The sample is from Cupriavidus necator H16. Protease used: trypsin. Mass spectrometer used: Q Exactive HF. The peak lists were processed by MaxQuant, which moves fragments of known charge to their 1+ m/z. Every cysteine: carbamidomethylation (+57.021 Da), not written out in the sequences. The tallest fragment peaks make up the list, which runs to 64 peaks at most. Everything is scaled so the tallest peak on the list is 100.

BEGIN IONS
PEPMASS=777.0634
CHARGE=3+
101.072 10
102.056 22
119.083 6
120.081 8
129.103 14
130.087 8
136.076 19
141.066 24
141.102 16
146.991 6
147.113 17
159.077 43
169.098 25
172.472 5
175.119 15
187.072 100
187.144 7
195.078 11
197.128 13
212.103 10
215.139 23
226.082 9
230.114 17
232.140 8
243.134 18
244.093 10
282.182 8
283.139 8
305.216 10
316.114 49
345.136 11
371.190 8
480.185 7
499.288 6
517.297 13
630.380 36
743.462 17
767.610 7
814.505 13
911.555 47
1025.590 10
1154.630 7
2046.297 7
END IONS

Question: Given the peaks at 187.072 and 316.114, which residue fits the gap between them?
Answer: Observed difference: 129.042. Matching residue: glutamate (E). Residue mass: 129.043.

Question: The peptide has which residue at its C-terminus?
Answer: Residue: lysine (K).

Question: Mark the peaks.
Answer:
147.11,y1 +K
517.30,y4 +EQL
630.38,y5 +L
743.46,y6 +I
814.51,y7 +A
911.56,y8 +P
1025.59,y9 +N
1154.63,y10 +E
187.07,b2 +GE
316.11,b3 +E
129.10,y1-H2O
130.09,y1-NH3
499.29,y4-H2O
159.08,a2
141.10,int. PA-CO
169.10,int. PA
187.14,int. IT-CO
197.13,int. IT-H2O
212.10,int. NP
215.14,int. IT
230.11,int. TQ
243.13,int. EI
244.09,int. QD
282.18,int. PAI
283.14,int. NPA
371.19,int. LEQ
101.07,Imm-Q
102.06,Imm-E

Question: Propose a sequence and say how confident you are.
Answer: GEEITQDTSTLENPAILEQLK, probability 99%

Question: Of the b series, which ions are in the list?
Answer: b2 and b3.

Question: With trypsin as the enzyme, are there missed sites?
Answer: Missed sites: 0.